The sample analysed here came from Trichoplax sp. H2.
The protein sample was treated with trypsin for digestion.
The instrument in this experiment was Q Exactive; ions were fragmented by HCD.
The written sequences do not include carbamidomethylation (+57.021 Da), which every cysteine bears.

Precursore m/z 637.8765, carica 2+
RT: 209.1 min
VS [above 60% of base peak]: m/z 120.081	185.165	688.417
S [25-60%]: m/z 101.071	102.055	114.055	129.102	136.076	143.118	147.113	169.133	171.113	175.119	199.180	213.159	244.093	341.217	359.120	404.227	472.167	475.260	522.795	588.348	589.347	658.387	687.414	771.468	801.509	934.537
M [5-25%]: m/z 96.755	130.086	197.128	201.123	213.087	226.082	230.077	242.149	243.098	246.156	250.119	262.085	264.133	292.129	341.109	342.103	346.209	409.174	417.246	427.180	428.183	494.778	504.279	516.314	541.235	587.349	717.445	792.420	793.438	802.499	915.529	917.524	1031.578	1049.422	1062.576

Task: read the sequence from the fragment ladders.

Converting the precursor at m/z 637.8765 (2+) to neutral mass gives 1273.738 Da.

Start at 19.018 (water plus a proton) and follow the y series from the C-terminus:
y1 147.113: +128.095 = K
y? 346.209: +199.096 = tentatively A + Q, order unknown
y? 417.246: +71.037 = A
y? 516.314: +99.068 = V
y? 587.349: +71.035 = A
y? 658.387: +71.038 = A
y? 771.468: +113.081 = L/I
y? 934.537: +163.069 = Y
y? 1062.576: +128.039 = Q
Remainder from the last y ion to MH+: 212.17 = tentatively L/I + V, order unknown

For the b series, read from the N-terminus and start from a proton (1.007):
b2 213.159: +212.152 = tentatively L/I + V, order unknown
b3 341.217: +128.058 = Q
b4 504.279: +163.062 = Y

Putting the steps together: [gap 212.152]QYLAAVA[gap 199.096]K. This is not a full sequence. L stands for leucine or isoleucine, which have the same mass.

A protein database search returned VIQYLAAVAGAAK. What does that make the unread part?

Gap 212.152 -> VI (212.152)
Gap 199.096 -> GAA (199.096)
The whole peptide comes to 1273.739 Da, against 1273.738 measured.

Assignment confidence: confident, 99%
Fragment matches: immonium Q 101.071; y1-H2O 129.102; y1-NH3 130.086; immonium Y 136.076; y1 147.113; a2 185.165; y2-NH3 201.123; b2 213.159; int. AAV 242.149; b3 341.217; y4 346.209; y5 417.246; b4 504.279; y6 516.314; y7 587.349; y12++ 588.348; y8 658.387; y9 771.468; y10-NH3 917.524; y10 934.537; y11 1062.576